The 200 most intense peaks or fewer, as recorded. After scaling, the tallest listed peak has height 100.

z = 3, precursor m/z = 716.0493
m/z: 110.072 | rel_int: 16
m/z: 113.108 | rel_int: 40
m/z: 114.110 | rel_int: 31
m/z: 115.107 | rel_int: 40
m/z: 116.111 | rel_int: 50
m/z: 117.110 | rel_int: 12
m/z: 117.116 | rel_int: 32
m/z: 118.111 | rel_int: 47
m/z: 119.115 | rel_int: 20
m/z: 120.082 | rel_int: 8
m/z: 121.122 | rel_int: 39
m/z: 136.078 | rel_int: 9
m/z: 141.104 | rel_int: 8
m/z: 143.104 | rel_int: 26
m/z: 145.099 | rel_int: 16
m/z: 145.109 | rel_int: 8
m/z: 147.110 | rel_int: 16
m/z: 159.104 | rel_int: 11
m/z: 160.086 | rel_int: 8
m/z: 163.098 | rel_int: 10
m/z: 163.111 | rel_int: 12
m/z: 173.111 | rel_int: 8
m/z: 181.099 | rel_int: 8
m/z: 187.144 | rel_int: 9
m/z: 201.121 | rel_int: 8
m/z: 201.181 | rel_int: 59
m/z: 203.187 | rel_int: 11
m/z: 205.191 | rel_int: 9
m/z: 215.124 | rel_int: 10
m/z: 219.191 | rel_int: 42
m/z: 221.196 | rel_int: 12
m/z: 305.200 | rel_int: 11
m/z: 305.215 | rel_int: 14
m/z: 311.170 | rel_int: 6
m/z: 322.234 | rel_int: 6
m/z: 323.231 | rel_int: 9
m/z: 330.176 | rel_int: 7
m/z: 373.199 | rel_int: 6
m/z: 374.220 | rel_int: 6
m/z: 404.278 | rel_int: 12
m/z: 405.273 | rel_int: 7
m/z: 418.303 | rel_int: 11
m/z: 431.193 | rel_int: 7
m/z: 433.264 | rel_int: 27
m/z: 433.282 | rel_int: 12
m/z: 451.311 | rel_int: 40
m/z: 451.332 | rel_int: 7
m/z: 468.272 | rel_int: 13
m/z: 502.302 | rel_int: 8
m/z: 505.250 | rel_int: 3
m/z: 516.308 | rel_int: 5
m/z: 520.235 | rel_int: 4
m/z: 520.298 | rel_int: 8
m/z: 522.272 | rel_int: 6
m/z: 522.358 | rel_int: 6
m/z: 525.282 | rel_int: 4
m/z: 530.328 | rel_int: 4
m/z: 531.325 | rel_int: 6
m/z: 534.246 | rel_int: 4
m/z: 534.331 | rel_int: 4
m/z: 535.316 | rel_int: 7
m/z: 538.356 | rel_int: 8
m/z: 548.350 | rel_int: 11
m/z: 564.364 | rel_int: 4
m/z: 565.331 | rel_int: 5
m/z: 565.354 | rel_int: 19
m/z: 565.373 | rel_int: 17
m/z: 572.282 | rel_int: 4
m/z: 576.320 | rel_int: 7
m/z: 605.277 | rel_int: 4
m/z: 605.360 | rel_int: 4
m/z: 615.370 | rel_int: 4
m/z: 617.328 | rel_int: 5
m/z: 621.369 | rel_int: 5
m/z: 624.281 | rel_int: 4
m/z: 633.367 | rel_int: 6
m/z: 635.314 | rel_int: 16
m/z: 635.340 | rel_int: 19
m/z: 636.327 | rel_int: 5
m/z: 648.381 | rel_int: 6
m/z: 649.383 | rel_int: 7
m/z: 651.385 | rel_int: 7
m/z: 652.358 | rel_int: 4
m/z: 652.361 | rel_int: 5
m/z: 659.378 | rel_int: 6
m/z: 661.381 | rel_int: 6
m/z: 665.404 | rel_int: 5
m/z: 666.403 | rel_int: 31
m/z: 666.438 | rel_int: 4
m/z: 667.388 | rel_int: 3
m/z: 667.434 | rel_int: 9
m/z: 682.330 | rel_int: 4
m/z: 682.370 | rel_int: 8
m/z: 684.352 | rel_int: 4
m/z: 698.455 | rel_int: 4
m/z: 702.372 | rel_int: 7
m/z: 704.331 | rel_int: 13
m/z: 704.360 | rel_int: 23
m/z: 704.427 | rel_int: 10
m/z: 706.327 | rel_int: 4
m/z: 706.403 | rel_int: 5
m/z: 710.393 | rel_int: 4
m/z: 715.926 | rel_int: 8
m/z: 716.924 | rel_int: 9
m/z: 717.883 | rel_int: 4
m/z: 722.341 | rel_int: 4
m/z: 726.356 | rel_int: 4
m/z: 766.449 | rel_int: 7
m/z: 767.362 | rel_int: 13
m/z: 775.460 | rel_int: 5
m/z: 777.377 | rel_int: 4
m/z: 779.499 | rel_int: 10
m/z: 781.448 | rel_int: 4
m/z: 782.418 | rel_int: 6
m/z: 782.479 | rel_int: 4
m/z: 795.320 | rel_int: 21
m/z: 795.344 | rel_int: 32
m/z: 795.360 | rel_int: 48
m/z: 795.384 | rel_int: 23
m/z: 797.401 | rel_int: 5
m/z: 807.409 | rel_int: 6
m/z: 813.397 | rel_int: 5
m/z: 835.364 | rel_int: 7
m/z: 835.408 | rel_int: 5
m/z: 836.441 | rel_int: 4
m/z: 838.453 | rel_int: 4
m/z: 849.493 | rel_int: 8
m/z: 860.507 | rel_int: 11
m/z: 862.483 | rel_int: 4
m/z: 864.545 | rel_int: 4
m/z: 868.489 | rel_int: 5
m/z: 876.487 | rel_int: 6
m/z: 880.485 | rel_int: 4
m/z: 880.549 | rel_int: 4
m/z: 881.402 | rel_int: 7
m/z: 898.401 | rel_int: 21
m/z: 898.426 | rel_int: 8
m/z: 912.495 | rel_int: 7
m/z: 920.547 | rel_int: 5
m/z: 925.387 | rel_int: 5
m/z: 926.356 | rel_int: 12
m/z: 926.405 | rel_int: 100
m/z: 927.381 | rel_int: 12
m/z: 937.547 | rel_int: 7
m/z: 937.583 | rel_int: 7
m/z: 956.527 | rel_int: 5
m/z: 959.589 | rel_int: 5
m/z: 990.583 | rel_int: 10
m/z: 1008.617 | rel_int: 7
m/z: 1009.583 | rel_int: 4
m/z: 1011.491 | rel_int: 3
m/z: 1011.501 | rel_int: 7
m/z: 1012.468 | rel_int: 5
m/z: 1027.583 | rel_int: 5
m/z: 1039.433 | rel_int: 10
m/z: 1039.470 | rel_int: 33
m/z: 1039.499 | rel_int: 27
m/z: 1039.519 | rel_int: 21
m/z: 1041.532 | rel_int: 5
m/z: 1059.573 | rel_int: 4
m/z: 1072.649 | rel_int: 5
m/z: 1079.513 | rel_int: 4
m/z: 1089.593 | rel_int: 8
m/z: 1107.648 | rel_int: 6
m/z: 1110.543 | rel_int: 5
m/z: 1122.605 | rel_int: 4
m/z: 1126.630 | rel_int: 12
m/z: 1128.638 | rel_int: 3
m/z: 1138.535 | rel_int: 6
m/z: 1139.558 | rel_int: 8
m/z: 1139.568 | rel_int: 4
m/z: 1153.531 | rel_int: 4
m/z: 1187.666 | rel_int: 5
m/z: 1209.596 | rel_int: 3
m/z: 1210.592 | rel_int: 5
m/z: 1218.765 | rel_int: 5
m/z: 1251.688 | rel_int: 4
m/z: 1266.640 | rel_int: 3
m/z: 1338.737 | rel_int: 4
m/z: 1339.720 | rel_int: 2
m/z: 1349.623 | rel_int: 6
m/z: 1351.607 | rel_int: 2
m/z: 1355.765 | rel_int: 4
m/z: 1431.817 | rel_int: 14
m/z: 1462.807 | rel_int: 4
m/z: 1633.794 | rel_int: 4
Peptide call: [iTRAQ8plex]-QSDC[Carbamidomethyl]MIVAGTLTNK[iTRAQ8plex]
Chance of being right: 99%
Modifications: an iTRAQ 8-plex tag on the N-terminus, carbamidomethylation on C4 and an iTRAQ 8-plex tag on K14 | Elemental formula: C76[13C]14H156N24[15N]2O29S2 | Calculated monoisotopic mass: 2145.1383 Da | Bond coverage: 13 of 13 | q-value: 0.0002
Peak annotations: 113.108 [reporter ion]; 114.110 [reporter ion]; 115.107 [reporter ion]; 116.111 [reporter ion]; 117.110 [reporter ion]; 117.116 [reporter ion]; 118.111 [reporter ion]; 119.115 [reporter ion]; 121.122 [reporter ion]; 405.273 [a1]; 433.264 [b1]; 451.311 [y1]; 502.302 [b2-18]; 520.298 [b2]; 565.354 [y2]; 635.340 [b3]; 648.381 [y3-18]; 649.383 [y3-17]; 666.403 [y3]; 667.388 [y10-18^2]; 767.362 [a4]; 779.499 [y4]; 795.360 [b4]; 880.549 [y5]; 898.401 [a5]; 926.405 [b5]; 937.547 [y6]; 990.583 [y7-18]; 1008.617 [y7]; 1039.499 [b6]; 1107.648 [y8]; 1110.543 [a7]; 1138.535 [b7]; 1209.596 [b8]; 1349.623 [b10-18]

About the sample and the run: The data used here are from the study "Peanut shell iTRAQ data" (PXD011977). Source species: Arachis hypogaea. Conditions of this sample: run type: fraction series; material: shell; extract: high-pH reversed-phase peptide fraction; itraq channels: mixed treatment conditions. The protein sample was treated with trypsin for digestion. The peptides were measured on TripleTOF 5600.